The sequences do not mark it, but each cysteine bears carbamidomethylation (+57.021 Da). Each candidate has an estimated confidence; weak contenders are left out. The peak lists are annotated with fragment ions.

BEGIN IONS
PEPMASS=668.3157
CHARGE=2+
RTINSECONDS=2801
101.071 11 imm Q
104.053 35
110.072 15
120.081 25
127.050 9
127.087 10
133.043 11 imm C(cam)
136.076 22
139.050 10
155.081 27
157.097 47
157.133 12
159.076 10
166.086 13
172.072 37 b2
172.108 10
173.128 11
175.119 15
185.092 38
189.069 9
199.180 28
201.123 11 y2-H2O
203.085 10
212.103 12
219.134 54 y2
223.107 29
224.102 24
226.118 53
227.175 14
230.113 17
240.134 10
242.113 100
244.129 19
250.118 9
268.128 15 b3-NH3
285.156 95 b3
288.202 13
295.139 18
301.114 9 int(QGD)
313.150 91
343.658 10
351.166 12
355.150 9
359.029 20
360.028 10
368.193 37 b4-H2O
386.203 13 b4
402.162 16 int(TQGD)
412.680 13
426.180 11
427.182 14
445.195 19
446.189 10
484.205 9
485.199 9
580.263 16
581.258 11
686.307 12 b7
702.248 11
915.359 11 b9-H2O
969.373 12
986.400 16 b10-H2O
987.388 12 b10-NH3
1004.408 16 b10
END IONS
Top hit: NGITQGDCSAIIS
Assignment confidence: 0.99
Modifications: only the fixed ones
Error: +2.4 ppm
Intensity explained: 28%
Backbone bonds with an ion: 6 of 12
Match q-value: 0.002
Observed mass: 1334.617 Da
Residues the ladder does not order: N1-G2, Q5-D7, C8-A10, I12-S13

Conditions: The sample was prepared from Synechococcus elongatus PCC 7942 = FACHB-805. Conditions of this sample: strain: PCC 7942; material: isolated thylakoid membranes; genotype: wild type; medium: BG11; treatment: growth light (40 µmol photons m-2 s-1); time: 14 days. Protein digestion was performed with trypsin. Instrument used: Q Exactive.